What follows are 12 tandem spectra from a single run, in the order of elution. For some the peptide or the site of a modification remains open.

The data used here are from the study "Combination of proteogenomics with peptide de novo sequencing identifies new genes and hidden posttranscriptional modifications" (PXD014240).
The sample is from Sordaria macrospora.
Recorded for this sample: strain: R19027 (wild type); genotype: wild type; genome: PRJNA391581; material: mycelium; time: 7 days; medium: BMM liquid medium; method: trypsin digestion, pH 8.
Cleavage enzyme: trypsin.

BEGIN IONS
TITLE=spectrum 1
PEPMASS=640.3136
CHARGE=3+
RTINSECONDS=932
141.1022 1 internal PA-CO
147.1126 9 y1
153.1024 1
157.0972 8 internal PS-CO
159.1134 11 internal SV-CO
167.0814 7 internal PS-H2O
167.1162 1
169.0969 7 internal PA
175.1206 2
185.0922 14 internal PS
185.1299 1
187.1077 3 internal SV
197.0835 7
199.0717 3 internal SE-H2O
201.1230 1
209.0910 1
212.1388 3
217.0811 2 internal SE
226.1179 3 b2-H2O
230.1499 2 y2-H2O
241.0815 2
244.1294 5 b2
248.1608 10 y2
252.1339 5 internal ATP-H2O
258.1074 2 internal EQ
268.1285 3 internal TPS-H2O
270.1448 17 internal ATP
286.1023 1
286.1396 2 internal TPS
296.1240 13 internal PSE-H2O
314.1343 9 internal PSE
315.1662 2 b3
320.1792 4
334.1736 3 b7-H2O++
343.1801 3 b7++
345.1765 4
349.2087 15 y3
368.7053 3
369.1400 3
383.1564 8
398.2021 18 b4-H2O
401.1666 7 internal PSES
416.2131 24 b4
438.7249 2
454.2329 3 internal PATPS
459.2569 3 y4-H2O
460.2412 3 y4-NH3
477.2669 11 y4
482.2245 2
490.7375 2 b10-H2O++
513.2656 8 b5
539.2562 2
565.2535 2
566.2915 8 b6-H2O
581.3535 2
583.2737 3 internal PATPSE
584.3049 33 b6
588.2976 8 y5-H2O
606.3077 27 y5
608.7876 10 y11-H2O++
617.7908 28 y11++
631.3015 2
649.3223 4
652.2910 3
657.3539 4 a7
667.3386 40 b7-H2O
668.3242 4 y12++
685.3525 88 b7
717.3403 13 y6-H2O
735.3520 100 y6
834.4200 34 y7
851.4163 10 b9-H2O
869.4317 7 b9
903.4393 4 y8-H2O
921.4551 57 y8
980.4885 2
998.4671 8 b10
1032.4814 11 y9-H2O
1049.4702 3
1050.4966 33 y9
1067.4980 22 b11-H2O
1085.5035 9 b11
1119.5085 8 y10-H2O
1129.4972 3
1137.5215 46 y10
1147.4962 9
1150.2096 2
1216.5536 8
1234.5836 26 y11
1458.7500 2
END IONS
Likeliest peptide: KDATPATPSESVEEQTTK, very strong, 99%
Share of listed intensity explained: 90%; Source protein: Mitochondrial intermembrane space import and assembly protein 40 (SMACR_05634, A0A8S8ZMG5); Order not fixed by the main ion series: K1-D2

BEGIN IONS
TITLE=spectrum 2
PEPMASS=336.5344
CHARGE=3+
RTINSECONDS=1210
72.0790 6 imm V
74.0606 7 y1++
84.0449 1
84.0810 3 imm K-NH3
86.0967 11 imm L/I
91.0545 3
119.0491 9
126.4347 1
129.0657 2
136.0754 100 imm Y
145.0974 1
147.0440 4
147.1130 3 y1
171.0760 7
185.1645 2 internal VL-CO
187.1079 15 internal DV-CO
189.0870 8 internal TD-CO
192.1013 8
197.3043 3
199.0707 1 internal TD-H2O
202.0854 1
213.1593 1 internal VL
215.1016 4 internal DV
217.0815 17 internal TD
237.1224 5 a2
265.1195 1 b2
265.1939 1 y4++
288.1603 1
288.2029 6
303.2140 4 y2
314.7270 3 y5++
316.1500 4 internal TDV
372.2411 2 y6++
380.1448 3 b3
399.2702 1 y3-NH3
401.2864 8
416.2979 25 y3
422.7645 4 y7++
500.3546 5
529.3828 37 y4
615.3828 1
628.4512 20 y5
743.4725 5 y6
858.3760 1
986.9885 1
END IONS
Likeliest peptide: YTDVLLRK, very strong, 99%
Share of listed intensity explained: 82%; Source protein: Cullin-1 (SMACR_07196, A0A8S8ZRM1); Order not fixed by the main ion series: none

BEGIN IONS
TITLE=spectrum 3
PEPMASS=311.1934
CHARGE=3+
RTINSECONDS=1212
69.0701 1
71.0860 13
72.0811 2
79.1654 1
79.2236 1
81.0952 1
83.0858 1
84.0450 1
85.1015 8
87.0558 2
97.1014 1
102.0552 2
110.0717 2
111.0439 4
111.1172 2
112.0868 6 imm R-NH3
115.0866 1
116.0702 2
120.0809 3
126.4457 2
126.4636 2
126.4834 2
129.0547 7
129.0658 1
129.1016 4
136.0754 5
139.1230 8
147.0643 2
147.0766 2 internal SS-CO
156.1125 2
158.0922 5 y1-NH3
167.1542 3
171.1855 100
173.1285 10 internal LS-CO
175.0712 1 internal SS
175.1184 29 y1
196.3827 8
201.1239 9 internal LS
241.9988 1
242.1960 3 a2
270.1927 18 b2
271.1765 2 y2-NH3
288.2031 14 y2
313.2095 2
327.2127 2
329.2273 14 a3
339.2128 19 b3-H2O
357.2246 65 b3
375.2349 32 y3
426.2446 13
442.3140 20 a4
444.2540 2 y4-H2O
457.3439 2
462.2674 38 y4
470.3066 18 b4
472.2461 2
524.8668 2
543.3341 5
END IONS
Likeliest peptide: RLSLSSIR, very strong, 99%
Share of listed intensity explained: 58%; Source protein: Probable endonuclease LCL3 (SMACR_05033, A0A8S9A2R0); Order not fixed by the main ion series: R1-L2

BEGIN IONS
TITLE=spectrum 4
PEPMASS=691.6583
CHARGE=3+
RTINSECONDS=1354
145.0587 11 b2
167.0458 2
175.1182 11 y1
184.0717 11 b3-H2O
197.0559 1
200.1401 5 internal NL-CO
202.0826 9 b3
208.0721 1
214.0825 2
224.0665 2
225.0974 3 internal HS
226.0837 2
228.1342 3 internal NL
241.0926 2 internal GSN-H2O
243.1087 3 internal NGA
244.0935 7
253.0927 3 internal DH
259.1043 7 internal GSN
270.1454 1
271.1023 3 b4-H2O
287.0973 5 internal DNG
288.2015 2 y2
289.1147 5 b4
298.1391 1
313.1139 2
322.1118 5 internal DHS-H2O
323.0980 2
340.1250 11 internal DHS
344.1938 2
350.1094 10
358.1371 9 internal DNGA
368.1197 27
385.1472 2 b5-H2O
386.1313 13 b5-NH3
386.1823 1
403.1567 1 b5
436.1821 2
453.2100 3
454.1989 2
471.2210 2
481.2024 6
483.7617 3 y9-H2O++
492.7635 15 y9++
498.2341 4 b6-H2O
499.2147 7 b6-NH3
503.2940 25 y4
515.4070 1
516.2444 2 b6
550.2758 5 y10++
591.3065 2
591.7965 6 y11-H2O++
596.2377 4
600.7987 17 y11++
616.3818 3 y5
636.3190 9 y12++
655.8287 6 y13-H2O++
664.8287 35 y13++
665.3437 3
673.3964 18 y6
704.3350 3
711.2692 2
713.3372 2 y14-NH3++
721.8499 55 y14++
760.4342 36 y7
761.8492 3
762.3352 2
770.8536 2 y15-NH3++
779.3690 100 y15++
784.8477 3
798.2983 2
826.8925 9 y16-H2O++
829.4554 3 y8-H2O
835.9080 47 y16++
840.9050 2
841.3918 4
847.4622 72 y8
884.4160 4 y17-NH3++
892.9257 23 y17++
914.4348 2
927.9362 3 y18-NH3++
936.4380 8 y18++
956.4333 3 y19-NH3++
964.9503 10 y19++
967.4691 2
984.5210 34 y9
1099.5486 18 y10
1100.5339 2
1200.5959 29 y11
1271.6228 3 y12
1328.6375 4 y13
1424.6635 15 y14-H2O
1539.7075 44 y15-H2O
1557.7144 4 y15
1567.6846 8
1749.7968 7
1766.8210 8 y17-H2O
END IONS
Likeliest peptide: GSGSNLDNGATDHSSGISQIR, very strong, 99%
Share of listed intensity explained: 86%; Source protein: Pyrroloquinoline quinone-dependent pyranose dehydrogenase beta-propeller domain-containing protein (SMACR_00649, A0A8S8ZSQ1); Order not fixed by the main ion series: G1-S2, S18-Q19

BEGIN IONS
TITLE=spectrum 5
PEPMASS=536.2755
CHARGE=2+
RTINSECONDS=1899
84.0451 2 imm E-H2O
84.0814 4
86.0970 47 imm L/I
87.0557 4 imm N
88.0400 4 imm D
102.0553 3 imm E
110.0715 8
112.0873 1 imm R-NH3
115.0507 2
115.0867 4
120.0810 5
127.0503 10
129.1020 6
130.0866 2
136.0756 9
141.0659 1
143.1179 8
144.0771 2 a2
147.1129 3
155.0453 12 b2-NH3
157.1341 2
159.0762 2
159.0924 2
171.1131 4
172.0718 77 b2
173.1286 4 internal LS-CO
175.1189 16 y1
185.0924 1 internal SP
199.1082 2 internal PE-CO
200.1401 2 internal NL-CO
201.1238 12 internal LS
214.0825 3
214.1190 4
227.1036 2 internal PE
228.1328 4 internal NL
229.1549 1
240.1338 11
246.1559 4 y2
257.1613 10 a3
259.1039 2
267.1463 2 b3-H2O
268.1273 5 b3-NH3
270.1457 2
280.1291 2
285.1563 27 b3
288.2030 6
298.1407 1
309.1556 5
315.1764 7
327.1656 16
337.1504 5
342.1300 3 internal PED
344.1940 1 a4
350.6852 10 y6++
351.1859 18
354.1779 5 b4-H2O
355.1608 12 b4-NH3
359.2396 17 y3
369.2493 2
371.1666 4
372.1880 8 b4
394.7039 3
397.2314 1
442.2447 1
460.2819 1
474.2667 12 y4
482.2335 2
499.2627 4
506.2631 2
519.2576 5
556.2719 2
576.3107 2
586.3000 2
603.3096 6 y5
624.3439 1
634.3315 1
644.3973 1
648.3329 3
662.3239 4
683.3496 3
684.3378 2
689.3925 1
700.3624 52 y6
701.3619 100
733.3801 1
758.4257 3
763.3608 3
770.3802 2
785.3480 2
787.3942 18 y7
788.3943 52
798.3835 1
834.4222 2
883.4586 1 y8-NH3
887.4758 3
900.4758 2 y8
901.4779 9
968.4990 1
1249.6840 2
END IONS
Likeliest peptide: GNLSPEDLAR, very strong, 99%
Share of listed intensity explained: 50%; Source protein: Uncharacterized protein (SMACR_08610, A0A8S8ZIB3); Order not fixed by the main ion series: G1-N2

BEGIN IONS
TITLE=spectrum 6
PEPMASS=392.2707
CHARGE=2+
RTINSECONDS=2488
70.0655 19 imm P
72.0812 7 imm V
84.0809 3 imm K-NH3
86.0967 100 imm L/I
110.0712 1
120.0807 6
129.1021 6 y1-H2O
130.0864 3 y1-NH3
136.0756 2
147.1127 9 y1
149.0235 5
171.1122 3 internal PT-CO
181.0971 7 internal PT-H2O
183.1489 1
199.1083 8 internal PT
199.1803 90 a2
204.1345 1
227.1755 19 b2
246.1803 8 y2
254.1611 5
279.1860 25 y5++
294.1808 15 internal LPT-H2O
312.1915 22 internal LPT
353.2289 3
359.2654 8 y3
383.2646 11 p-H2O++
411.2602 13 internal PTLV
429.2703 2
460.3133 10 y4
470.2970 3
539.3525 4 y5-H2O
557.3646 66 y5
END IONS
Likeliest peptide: LLPTLVK, weak, 50%; else ILPTLVK, weak, 50%
The sequence fits with Ile and with Leu.

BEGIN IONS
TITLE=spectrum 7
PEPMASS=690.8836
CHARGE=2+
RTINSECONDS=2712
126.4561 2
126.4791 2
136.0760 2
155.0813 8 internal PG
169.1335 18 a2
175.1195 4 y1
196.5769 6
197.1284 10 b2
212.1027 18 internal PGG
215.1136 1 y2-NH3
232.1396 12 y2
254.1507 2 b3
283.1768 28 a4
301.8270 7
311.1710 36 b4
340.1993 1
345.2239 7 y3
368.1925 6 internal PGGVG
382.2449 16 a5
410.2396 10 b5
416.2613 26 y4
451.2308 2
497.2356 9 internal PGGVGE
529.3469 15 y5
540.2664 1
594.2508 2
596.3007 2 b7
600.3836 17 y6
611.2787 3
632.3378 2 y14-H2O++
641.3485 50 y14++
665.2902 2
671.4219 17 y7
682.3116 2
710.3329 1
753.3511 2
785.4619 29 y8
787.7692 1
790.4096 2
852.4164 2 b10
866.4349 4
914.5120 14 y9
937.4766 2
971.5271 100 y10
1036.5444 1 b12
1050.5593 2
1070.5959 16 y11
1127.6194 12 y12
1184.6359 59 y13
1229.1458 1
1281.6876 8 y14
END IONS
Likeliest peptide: VPGGVGENAAIALGR, very strong, 99%
Share of listed intensity explained: 93%; Source protein: Importin N-terminal domain-containing protein (SMACR_02551, A0A8S8ZGY0); Order not fixed by the main ion series: none

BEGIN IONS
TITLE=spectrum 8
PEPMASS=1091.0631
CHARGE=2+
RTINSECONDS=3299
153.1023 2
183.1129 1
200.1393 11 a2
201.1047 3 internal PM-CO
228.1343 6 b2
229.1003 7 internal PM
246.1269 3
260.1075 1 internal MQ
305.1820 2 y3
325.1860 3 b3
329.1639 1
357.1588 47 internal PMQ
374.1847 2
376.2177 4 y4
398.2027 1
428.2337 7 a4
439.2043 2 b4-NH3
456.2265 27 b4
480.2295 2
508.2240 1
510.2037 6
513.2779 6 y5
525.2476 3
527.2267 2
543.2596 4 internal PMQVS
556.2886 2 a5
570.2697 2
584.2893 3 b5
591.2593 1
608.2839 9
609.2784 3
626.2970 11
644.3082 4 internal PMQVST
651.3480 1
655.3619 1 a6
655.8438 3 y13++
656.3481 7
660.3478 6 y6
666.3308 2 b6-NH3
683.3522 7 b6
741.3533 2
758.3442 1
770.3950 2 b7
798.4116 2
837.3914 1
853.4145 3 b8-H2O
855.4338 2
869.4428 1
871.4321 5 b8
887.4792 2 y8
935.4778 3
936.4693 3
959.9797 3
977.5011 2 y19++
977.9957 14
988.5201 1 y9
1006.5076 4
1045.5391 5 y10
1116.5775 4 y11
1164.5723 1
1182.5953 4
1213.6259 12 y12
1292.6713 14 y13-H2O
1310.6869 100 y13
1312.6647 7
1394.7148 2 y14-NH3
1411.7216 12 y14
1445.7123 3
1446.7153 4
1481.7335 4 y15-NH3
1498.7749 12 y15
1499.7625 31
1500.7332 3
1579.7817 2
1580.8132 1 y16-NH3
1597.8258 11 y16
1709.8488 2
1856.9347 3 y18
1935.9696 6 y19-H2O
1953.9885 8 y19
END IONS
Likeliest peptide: NIPMQVSTPPAGTNIFHAGTK, very strong, 99%
Share of listed intensity explained: 70%; Source protein: Phosphoribosylglycinamide synthetase C-domain domain-containing protein (SMACR_02248, A0A8S8ZEJ9); Order not fixed by the main ion series: N1-I2, N14-I15, G19-K21

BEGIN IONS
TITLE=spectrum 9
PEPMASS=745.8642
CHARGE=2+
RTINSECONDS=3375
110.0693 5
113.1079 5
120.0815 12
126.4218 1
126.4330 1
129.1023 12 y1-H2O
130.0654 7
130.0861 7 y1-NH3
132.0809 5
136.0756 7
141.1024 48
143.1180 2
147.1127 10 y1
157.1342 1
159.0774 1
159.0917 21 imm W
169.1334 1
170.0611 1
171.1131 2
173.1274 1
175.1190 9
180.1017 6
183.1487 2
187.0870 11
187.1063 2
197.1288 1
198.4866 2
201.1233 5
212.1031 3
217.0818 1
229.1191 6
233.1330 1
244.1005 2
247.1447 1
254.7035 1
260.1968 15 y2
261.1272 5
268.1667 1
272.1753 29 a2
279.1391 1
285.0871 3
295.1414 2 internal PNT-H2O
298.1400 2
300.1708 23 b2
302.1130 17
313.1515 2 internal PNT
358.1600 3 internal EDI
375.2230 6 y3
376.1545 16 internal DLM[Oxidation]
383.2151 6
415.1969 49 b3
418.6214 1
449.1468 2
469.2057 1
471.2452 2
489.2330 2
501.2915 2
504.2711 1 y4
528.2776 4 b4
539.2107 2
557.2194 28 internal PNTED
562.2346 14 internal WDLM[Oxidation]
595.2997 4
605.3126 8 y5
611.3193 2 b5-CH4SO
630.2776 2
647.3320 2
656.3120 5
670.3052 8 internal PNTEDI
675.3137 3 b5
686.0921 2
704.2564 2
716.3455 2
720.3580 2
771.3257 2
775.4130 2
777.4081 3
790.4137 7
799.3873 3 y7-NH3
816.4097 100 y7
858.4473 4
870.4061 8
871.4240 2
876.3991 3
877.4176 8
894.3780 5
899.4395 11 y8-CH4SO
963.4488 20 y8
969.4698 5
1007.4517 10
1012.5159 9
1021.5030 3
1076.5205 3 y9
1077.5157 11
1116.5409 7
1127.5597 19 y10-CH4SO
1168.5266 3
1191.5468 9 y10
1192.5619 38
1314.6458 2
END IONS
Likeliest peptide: IWDLM[Oxidation]PNTEDIK, very strong, 99%
Share of listed intensity explained: 55%; Source protein: Eukaryotic translation initiation factor 3 subunit C (NIP1, A0A8S8ZJD4); Order not fixed by the main ion series: I1-W2, P6-N7

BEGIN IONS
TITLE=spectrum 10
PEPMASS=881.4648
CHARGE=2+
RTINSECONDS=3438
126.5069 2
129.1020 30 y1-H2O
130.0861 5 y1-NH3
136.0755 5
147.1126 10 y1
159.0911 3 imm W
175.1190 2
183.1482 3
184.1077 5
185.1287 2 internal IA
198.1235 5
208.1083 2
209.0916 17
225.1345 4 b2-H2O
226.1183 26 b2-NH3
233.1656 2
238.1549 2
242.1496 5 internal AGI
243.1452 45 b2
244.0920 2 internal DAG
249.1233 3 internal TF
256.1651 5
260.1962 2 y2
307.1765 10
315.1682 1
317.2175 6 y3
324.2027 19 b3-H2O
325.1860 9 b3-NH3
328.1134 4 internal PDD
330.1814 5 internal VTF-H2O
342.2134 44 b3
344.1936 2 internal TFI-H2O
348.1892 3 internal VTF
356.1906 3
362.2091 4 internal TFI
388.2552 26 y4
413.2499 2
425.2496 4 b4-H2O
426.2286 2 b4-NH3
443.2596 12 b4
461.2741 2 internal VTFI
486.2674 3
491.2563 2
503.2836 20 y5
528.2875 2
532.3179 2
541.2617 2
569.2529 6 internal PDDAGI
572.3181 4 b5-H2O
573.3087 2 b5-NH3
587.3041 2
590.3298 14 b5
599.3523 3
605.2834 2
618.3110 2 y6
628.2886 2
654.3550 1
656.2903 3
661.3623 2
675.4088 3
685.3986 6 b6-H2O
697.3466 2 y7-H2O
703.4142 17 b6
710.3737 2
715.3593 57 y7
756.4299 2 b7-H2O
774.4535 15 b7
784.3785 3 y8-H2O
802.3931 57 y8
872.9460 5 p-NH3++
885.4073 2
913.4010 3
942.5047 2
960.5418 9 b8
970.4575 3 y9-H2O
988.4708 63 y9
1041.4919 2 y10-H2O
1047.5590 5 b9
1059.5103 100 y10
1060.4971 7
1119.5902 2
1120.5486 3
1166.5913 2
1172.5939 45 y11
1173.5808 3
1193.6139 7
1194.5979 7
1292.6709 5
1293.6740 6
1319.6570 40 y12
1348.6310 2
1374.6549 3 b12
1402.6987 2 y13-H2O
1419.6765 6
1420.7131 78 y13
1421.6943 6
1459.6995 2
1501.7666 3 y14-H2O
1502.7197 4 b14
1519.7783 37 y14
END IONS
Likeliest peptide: NKVTFIAWSPDDAGIK, very strong, 99%
Share of listed intensity explained: 85%; Source protein: Cofilin (SMACR_12757, A0A8S9A0L3); Order not fixed by the main ion series: N1-K2

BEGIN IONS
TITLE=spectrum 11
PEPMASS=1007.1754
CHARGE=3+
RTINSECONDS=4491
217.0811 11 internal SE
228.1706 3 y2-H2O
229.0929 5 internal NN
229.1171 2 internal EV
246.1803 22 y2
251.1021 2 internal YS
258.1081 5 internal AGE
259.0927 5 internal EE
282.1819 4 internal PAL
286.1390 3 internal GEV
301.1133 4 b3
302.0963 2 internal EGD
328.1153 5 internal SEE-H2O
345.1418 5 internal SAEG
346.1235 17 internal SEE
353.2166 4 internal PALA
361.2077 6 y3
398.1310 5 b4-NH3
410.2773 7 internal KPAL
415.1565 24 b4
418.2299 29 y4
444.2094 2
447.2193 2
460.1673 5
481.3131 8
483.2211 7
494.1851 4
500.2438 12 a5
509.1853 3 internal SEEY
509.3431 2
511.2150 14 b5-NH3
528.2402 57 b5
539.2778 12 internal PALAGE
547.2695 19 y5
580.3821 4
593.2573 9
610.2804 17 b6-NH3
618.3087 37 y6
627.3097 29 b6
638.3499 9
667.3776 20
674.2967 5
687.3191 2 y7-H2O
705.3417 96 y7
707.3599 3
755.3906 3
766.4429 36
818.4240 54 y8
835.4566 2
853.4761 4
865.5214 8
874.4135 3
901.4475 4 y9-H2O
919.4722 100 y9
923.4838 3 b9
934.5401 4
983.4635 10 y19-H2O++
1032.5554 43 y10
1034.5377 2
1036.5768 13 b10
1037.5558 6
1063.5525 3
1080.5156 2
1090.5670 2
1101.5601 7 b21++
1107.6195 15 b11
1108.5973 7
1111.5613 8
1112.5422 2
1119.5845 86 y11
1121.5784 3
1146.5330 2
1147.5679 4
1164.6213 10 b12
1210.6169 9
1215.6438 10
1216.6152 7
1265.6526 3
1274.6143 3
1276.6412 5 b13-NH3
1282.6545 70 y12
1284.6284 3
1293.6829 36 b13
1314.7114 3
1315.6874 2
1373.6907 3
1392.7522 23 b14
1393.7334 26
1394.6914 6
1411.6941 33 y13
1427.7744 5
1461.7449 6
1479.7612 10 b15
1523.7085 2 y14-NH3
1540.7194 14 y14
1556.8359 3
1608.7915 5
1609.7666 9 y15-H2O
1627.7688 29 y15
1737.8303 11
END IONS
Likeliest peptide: DANNIVKPALAGEVSEEYSLTLSAEGDVK, very strong, 99%
Share of listed intensity explained: 79%; Source protein: Beta-hexosaminidase (SMACR_04610, A0A8S9A4X4); Order not fixed by the main ion series: D1-N3, K7-A9, V28-K29

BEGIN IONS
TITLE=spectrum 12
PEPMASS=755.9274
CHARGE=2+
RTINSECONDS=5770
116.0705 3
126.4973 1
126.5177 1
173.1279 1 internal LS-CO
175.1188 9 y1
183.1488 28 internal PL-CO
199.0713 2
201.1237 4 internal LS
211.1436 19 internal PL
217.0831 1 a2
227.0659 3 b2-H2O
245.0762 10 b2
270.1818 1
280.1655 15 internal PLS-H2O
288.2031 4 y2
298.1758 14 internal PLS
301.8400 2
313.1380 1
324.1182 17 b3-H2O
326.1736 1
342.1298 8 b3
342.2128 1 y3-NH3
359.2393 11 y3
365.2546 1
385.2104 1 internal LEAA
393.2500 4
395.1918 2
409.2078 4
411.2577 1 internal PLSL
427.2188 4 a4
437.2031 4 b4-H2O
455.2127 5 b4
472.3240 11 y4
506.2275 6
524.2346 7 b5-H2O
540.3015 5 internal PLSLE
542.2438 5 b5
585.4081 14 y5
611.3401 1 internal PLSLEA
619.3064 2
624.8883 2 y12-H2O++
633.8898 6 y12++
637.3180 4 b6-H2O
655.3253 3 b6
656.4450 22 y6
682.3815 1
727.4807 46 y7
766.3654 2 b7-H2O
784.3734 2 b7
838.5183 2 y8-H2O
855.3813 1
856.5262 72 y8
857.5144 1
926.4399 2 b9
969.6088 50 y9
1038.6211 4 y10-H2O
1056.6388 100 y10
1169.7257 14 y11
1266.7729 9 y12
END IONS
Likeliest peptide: EDPLSLEAALIAIR, very strong, 99%
Share of listed intensity explained: 94%; Source protein: UBC core domain-containing protein (SMACR_03355, A0A8S8ZEU0); Order not fixed by the main ion series: E1-D2